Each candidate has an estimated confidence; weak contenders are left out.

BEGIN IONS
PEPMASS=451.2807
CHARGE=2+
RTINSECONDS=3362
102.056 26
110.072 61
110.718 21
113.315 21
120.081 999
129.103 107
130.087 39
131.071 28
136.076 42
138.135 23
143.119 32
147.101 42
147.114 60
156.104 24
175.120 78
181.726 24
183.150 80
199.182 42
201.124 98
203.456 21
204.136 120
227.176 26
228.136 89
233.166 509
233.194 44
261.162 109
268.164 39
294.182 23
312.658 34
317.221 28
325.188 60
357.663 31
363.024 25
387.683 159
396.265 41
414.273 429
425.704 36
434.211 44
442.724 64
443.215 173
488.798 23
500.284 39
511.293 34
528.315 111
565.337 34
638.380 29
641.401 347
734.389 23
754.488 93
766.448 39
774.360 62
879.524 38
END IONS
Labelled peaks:
| m/z | ion |
|---|---|
| 120.081 | imm F |
| 129.103 | y1-H2O |
| 130.087 | y1-NH3 |
| 147.114 | y1 |
| 199.182 | int LL-CO |
| 204.136 | y2 |
| 227.176 | int LL |
| 228.136 | int LN |
| 233.166 | a2 |
| 261.162 | b2 |
| 317.221 | y3 |
| 325.188 | int LNP |
| 396.265 | y4-H2O |
| 414.273 | y4 |
| 511.293 | y5-NH3 |
| 528.315 | y5 |
| 641.401 | y6 |
| 754.488 | y7 |
Proposed peptide: FLLNPLGK
P(correct): 99%
PTMs: none | Elemental formula: C44H72N10O10 | Calculated monoisotopic mass: 900.5433 Da | Error: +3.9 ppm | Matched intensity: 67% | Backbone bonds with an ion: 7 of 7 | Measured neutral mass: 900.547 Da | Stretches of unproven order: none

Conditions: Species: Saccharomyces cerevisiae. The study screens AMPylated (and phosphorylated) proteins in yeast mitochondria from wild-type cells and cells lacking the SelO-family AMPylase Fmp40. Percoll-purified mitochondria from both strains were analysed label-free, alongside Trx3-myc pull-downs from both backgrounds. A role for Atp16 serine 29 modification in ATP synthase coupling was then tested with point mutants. Recorded for this sample: material: mitochondria; genotype: wild type; method: Orbitrap Exploris 480, DDA positive mode. enzyme=trypsin. The spectra were recorded with HCD fragmentation.